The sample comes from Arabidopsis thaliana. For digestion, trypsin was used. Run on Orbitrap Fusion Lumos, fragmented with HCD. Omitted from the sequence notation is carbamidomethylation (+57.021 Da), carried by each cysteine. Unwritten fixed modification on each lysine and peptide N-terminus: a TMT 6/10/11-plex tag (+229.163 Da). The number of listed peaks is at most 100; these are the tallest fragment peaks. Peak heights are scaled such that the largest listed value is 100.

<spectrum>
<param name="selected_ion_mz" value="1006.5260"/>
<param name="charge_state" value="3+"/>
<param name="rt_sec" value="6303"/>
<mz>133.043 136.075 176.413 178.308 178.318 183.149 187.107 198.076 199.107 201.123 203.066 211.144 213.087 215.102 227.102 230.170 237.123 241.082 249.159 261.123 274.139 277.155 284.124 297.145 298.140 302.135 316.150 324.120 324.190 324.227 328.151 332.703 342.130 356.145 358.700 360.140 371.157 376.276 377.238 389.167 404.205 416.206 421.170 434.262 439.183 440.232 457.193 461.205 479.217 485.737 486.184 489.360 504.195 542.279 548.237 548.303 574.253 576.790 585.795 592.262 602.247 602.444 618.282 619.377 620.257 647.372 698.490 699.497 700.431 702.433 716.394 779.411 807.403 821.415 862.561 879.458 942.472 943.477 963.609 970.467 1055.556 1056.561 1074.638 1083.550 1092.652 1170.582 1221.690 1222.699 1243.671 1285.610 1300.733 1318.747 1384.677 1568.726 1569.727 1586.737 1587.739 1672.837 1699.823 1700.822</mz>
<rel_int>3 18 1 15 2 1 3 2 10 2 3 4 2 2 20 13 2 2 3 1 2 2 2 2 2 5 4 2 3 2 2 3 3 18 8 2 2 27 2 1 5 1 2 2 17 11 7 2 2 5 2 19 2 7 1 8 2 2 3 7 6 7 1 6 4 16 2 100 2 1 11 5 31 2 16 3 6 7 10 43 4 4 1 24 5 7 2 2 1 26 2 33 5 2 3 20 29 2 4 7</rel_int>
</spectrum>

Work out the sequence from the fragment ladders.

For the precursor at m/z 1006.5260 in charge state 3+, the neutral mass is 3016.556 Da.

Beginning at water plus a proton (19.018), read the y ions from the C-terminus:
y1 376.276: +357.258 = K(+229.16)
y2 489.360: +113.084 = L/I
y3 602.444: +113.084 = L/I
y4 699.497: +97.053 = P
y5 862.561: +163.064 = Y
y6 963.609: +101.048 = T
y7 1092.652: +129.043 = E
y8 1221.690: +129.038 = E
y9 1318.747: +97.057 = P
Between the last y ion and the whole peptide (MH+): 1698.82 = a gap of unknown composition

b series from the N-terminal end, starting value H+ (1.007):
b1 377.238: +376.231 = F with the terminal +229.16
b2 434.262: +57.024 = G
b3 548.303: +114.041 = N
b4 647.372: +99.069 = V
b5 807.403: +160.031 = C(+57.02)
b6 970.467: +163.064 = Y
b7 1083.550: +113.083 = L/I
b8 1170.582: +87.032 = S
b9 1285.610: +115.028 = D
b10 1384.677: +99.067 = V
b12 1586.737: +202.060 = perhaps A + M, or D + S (order unknown)
b13 1699.823: +113.086 = L/I

Together the steps give FGNVCYLSDV(202.060 Da)LPEETYPLLK, with each open stretch written as its mass. Leu and Ile weigh the same, so both are written L.

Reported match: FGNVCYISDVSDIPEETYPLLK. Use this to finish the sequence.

202.060 Da is SD, whose residues add up to 202.059.
Total: 3016.551 Da calculated, 3016.556 Da from the precursor.

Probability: 99%
Fragment matches:
Imm-C(cam)	133.043
Imm-Y	136.075
int IP-CO	183.149
int VS	187.107
int PE-CO	199.107
int IS	201.123
int SD	203.066
int IP	211.144
int DV	215.102
int PE	227.102
whole tag	230.170
int YI-CO	249.159
int YP	261.123
int YI	277.155
int SDV-H2O	284.124
int ISD-H2O	298.140
int SDV	302.135
int ISD	316.150
int PLL	324.227
int EET-H2O	342.130
int PEE	356.145
int EET	360.140
y(1)+	376.276
b(1)+	377.238
int SDVS	389.167
b(2)+	434.262
int PEET	457.193
int YISD	479.217
y(2)+	489.360
b(3)+	548.303
y(3)+	602.444
a(4)+	619.377
int PEETY	620.257
b(4)+	647.372
y(4)+	699.497
a(5)+	779.411
b(5)+	807.403
y(5)+	862.561
a(6)+	942.472
a(6)+ 13C	943.477
y(6)+	963.609
b(6)+	970.467
a(7)+	1055.556
a(7)+ 13C	1056.561
y(7)-H2O+	1074.638
b(7)+	1083.550
y(7)+	1092.652
b(8)+	1170.582
y(8)+	1221.690
y(8)+ 13C	1222.699
b(9)+	1285.610
y(9)-H2O+	1300.733
y(9)+	1318.747
b(10)+	1384.677
b(12)-H2O+	1568.726
b(12)-H2O+ 13C	1569.727
b(12)+	1586.737
b(12)+ 13C	1587.739
b(13)+	1699.823
b(13)+ 13C	1700.822